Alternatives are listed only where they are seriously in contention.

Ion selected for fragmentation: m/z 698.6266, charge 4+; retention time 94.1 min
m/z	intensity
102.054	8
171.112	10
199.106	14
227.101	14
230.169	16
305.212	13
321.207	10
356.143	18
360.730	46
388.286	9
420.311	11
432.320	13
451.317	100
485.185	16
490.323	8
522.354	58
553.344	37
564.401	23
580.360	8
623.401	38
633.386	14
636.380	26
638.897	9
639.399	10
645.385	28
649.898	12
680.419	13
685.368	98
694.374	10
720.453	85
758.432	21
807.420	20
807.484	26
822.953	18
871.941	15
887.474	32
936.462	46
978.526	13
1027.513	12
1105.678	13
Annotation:
451.32 → y1
522.35 → y2
623.40 → y3
720.45 → y4
360.73 → y4²⁺
807.48 → y5
490.32 → b3²⁺
694.37 → b7²⁺
807.42 → b9²⁺
871.94 → b10²⁺
936.46 → b11²⁺
1105.68 → b5-H3PO4
553.34 → b5-H3PO4²⁺
645.39 → b7-H3PO4²⁺
685.37 → b7-H2O²⁺
758.43 → b9-H3PO4²⁺
822.95 → b10-H3PO4²⁺
887.47 → b11-H3PO4²⁺
1027.51 → b13-H2O²⁺
171.11 → int PT-CO
199.11 → int PT
227.10 → int PE
356.14 → int PEE
485.19 → int PEEE
102.05 → immonium E
305.21 → tag ion
Leading candidate: [+304.2071]-K[+304.2071]LEGS[+79.9663]PSPEEELSPTAK[+304.2071], probability 0.95
PTMs: a TMTpro tag on the N-terminus, a TMTpro tag on K1, phosphorylation on S5 and a TMTpro tag on K17; Explained intensity: 81%; Cleavages seen: 10 of 16; Neutral mass: 2790.477 Da

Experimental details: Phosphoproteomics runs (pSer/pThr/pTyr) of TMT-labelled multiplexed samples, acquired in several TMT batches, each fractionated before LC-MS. The sample: fraction: 5. The peptides result from digestion with trypsin. Acquired with HCD fragmentation.